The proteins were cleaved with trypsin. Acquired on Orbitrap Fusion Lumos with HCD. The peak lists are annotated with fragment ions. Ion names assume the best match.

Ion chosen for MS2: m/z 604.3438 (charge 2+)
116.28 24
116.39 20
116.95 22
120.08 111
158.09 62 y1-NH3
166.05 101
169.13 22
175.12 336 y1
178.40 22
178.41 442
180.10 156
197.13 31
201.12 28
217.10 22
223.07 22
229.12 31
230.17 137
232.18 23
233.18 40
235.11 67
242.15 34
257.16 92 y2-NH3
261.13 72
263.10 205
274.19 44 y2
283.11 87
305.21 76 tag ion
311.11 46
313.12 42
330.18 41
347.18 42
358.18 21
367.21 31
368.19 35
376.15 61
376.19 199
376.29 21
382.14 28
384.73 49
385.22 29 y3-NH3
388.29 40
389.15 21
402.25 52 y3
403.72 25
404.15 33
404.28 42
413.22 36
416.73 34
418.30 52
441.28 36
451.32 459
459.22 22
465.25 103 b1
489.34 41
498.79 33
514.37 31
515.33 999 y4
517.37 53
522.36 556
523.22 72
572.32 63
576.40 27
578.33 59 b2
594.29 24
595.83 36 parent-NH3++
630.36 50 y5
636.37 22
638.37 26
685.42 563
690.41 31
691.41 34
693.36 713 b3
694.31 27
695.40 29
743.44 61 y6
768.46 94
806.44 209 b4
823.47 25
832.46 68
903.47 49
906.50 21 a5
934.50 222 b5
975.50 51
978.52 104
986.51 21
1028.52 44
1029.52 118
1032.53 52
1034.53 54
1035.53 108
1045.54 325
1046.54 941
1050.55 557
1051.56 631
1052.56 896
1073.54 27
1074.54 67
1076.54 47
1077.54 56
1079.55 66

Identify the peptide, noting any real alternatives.
(tmtpro)-C(cam)LDIQVR - 99%

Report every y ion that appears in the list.
y1, y2, y3, y4, y5 and y6.